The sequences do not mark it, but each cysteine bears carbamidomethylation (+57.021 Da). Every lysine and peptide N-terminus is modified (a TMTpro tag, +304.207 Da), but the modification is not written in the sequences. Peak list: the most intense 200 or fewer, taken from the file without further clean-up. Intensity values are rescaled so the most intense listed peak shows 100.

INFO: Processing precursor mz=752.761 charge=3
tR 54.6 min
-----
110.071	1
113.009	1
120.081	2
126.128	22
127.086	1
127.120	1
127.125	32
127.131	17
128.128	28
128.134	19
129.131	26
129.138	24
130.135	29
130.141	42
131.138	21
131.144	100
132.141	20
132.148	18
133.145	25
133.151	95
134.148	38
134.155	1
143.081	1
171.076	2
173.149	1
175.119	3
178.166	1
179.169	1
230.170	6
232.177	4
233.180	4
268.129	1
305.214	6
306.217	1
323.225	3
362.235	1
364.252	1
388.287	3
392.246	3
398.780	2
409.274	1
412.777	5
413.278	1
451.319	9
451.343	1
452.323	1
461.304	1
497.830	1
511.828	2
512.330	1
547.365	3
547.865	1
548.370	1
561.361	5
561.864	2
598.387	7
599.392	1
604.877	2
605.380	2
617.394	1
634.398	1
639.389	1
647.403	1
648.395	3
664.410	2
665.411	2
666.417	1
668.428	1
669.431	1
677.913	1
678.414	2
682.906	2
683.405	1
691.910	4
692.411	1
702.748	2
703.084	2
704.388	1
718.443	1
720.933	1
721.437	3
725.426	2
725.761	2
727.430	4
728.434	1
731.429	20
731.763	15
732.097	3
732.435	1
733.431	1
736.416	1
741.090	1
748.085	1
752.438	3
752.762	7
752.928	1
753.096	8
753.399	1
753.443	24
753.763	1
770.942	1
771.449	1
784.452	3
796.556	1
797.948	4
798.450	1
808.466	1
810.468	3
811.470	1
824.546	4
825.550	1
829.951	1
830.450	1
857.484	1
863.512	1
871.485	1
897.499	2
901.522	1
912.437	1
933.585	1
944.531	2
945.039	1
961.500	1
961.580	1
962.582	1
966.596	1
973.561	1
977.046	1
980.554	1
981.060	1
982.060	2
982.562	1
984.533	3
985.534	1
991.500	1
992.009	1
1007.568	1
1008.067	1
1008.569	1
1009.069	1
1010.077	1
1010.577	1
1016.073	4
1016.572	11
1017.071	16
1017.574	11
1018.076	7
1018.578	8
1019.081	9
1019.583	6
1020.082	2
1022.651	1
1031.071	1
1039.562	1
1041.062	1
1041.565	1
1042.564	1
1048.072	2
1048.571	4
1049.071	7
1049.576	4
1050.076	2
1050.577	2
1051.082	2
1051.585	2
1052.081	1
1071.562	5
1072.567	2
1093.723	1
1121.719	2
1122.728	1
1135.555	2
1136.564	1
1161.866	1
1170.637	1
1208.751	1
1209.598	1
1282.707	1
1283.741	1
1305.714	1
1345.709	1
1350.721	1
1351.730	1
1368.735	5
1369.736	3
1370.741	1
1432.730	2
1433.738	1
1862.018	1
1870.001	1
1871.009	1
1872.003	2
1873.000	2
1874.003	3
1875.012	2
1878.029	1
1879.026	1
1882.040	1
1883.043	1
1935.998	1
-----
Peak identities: y1 at 451.319; y2 at 598.387; y3 at 727.430; y5 at 961.500; y7 at 1135.555; y10 at 1432.730; b1 at 392.246; b2 at 824.546; b2++ at 412.777; b3++ at 461.304; b4 at 1022.651; b4++ at 511.828; b5 at 1121.719; b5++ at 561.361; b6 at 1208.751; b6++ at 604.877; b7++ at 648.395; b8++ at 691.910; b10++ at 829.951; y4-CH4SO at 810.468; y5-CH4SO at 897.499; y6-CH4SO at 984.533; y7-CH4SO at 1071.562; y8-CH4SO at 1170.637; y10-CH4SO at 1368.735; b7-H2O++ at 639.389; b8-H2O++ at 682.906; a1 at 364.252; a2 at 796.556; a5 at 1093.723; precursor-CH4SO+++ at 731.429; precursor+++ at 752.762; imm F at 120.081; whole tag at 305.214; reporter ion at 126.128; reporter ion at 127.120; reporter ion at 127.125; reporter ion at 127.131; reporter ion at 128.128; reporter ion at 128.134; reporter ion at 129.131; reporter ion at 129.138; reporter ion at 130.135; reporter ion at 130.141; reporter ion at 131.138; reporter ion at 131.144; reporter ion at 132.141; reporter ion at 132.148; reporter ion at 133.145; reporter ion at 133.151; reporter ion at 134.148; reporter ion at 134.155; whole tag 13C at 306.217; b2++ 13C at 413.278; y1 13C at 452.323; b4++ 13C at 512.330; b5++ 13C at 561.864; y2 13C at 599.392; b6++ 13C at 605.380; b8-H2O++ 13C at 683.405; b8++ 13C at 692.411; y3 13C at 728.434; precursor-CH4SO+++ 13C at 731.763; precursor-CH4SO+++ 13C2 at 732.097; precursor-CH4SO+++ 13C3 at 732.435; precursor+++ 13C at 753.096; y4-CH4SO 13C at 811.470; b2 13C at 825.550; b10++ 13C at 830.450; y6-CH4SO 13C at 985.534; y7-CH4SO 13C at 1072.567; b5 13C at 1122.728; y7 13C at 1136.564; y10-CH4SO 13C at 1369.736; y10-CH4SO 13C2 at 1370.741; y10 13C at 1433.738
Sequence: SKPTVSSSM(+15.99)EFK
Confidence: 99%
Monoisotopic mass: 2255.2653 Da
Bond coverage: 11 of 11
Observed mass: 2255.261 Da
Order not fixed by the main ion series: none

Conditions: Sample organism: Homo sapiens. The proteins were cleaved with trypsin. Note that the data were acquired on Orbitrap Exploris 480 with HCD fragmentation.